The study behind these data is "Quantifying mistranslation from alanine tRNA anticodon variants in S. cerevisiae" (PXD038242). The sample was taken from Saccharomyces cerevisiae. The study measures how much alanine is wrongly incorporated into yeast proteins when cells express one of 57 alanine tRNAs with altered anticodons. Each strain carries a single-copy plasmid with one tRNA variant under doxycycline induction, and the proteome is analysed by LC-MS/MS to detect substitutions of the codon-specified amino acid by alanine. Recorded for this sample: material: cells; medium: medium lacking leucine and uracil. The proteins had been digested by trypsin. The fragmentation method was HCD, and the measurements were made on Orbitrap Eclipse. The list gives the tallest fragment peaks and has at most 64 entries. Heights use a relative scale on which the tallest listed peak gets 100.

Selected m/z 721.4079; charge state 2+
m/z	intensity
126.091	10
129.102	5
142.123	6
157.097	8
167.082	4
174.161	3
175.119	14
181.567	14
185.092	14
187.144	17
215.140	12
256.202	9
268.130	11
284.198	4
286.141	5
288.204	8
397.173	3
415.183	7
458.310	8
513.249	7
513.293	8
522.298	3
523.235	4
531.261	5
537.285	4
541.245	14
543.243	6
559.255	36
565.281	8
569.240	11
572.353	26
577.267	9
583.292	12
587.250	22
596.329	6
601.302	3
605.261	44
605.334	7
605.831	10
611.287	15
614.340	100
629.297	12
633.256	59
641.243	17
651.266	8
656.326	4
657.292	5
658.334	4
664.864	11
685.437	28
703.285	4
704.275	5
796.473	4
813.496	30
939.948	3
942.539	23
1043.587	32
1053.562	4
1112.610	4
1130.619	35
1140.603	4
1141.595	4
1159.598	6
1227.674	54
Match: ITPSTEQLNK(ac)IR [99%]
Modifications: acetylation on K10
Calculated mass: 1440.7936 Da
Mass error: +5.3 ppm
Bond coverage: 11 of 11
Source protein: Putative uncharacterized protein YHR045W (YHR045W, P38775)
Protein positions: 424-435
Protein's organism: Saccharomyces cerevisiae
Measured neutral mass: 1440.801 Da
Stretches of unproven order: none
Peak identities:
126.091	10	immonium K(ac)-NH3
129.102	5	?
142.123	6	?
157.097	8	internal-PS-CO
167.082	4	internal-PS-H2O
174.161	3	?
175.119	14	y1
181.567	14	?
185.092	14	internal-PS
187.144	17	a2
215.140	12	b2
256.202	9	?
268.130	11	internal-TPS-H2O
284.198	4	a3
286.141	5	internal-TPS
288.204	8	y2
397.173	3	?
415.183	7	internal-PSTE
458.310	8	y3
513.249	7	?
513.293	8	y8-H2O++
522.298	3	y8++
523.235	4	?
531.261	5	?
537.285	4	?
541.245	14	?
543.243	6	internal-PSTEQ
559.255	36	?
565.281	8	?
569.240	11	?
572.353	26	y4
577.267	9	?
583.292	12	?
587.250	22	?
596.329	6	?
601.302	3	?
605.261	44	?
605.334	7	y10-H2O++
605.831	10	y10-NH3++
611.287	15	?
614.340	100	y10++
629.297	12	?
633.256	59	?
641.243	17	?
651.266	8	?
656.326	4	internal-PSTEQL
657.292	5	?
658.334	4	?
664.864	11	y11++
685.437	28	y5
703.285	4	?
704.275	5	?
796.473	4	y6-NH3
813.496	30	y6
939.948	3	?
942.539	23	y7
1043.587	32	y8
1053.562	4	?
1112.610	4	y9-H2O
1130.619	35	y9
1140.603	4	?
1141.595	4	?
1159.598	6	?
1227.674	54	y10